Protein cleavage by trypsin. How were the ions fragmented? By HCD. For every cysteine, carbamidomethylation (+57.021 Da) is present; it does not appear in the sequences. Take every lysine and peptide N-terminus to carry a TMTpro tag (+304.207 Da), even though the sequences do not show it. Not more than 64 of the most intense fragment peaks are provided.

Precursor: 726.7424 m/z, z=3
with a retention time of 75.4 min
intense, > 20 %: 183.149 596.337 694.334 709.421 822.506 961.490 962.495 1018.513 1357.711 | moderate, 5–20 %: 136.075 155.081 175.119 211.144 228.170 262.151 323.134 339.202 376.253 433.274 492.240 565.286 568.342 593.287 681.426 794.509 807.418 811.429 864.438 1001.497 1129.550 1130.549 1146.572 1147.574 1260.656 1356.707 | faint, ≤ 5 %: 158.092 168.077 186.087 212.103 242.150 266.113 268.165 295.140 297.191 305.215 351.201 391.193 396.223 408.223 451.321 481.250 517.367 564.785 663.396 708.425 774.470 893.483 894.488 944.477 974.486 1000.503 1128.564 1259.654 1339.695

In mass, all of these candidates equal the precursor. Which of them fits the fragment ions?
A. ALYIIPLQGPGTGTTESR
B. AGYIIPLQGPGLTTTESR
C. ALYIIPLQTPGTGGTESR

Candidate B. Matched ions (b and y): 6 for A, 19 for B and 5 for C.

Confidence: 99%
What each peak is: 136.08: Imm-Y; 155.08: internal GP; 158.09: y(1)-NH3; 175.12: y(1); 183.15: internal IP-CO; 186.09: internal QG; 211.14: internal IP; 212.10: internal GPG; 242.15: internal LQ; 262.15: y(2); 268.17: internal PGL; 305.22: whole tag; 339.20: internal PLQ; 376.25: b(1); 391.19: y(3); 396.22: internal PLQG; 433.27: b(2); 481.25: y(9) 2+; 492.24: y(4); 564.79: y(11)-H2O 2+; 565.29: y(11)-H2O 2+ iso1; 568.34: a(3); 593.29: y(5); 596.34: b(3); 681.43: a(4); 694.33: y(6); 709.42: b(4); 794.51: a(5); 807.42: y(7); 822.51: b(5); 864.44: y(8); 961.49: y(9); 962.50: y(9) iso1; 1000.50: y(10)-H2O; 1018.51: y(10); 1128.56: y(11)-H2O; 1129.55: y(11)-NH3; 1130.55: y(11)-NH3 iso1; 1146.57: y(11); 1147.57: y(11) iso1; 1259.65: y(12); 1260.66: y(12) iso1; 1356.71: y(13)